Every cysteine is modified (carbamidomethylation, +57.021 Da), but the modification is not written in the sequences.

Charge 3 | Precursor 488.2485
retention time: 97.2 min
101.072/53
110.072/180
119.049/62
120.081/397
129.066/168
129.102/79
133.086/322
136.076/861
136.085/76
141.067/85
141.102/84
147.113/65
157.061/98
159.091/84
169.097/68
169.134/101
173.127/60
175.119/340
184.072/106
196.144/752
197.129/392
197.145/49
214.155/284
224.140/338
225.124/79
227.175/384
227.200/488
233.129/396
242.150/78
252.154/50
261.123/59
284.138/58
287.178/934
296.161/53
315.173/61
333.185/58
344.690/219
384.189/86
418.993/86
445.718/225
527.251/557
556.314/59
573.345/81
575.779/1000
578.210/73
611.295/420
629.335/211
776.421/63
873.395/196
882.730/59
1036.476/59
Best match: QLAPYSDDLRER, probability 99%
PTMs: none | Error: +1.7 ppm | Bonds covered: 7 of 11 | Source protein: Apolipoprotein A-I (APOA1, P02648) | Position in protein: 185-196 | Termini: one end was not made by the enzyme | Order not shown by the fragments: Q1-L2, S6-D7, L9-E11
Assigned peaks:
101.072/53 "a1"
110.072/180 "n/a"
119.049/62 "n/a"
120.081/397 "n/a"
129.066/168 "n/a"
129.102/79 "n/a"
133.086/322 "n/a"
136.076/861 "Y immonium"
136.085/76 "n/a"
141.067/85 "n/a"
141.102/84 "internal AP-CO"
147.113/65 "n/a"
157.061/98 "n/a"
159.091/84 "n/a"
169.097/68 "internal AP"
169.134/101 "n/a"
173.127/60 "n/a"
175.119/340 "y1"
184.072/106 "n/a"
196.144/752 "n/a"
197.129/392 "n/a"
197.145/49 "n/a"
214.155/284 "a2"
224.140/338 "b2-H2O"
225.124/79 "b2-NH3"
227.175/384 "n/a"
227.200/488 "n/a"
233.129/396 "internal PY-CO"
242.150/78 "b2"
252.154/50 "n/a"
261.123/59 "internal PY"
284.138/58 "n/a"
287.178/934 "y4^2+"
296.161/53 "b3-NH3"
315.173/61 "n/a"
333.185/58 "n/a"
344.690/219 "y5^2+"
384.189/86 "y9^3+"
418.993/86 "n/a"
445.718/225 "y7^2+"
527.251/557 "y8^2+"
556.314/59 "y4-NH3"
573.345/81 "y4"
575.779/1000 "y9^2+"
578.210/73 "internal PYSDD"
611.295/420 "y10^2+"
629.335/211 "n/a"
776.421/63 "n/a"
873.395/196 "y7-NH3"
882.730/59 "n/a"
1036.476/59 "y8-NH3"

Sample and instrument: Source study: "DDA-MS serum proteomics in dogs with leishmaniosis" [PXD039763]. Species: Canis lupus familiaris. Sample conditions: material: serum; extract: SCX elution 100 mM NH4HCO3. Protein digestion was performed with trypsin. MS/MS acquired on Q Exactive.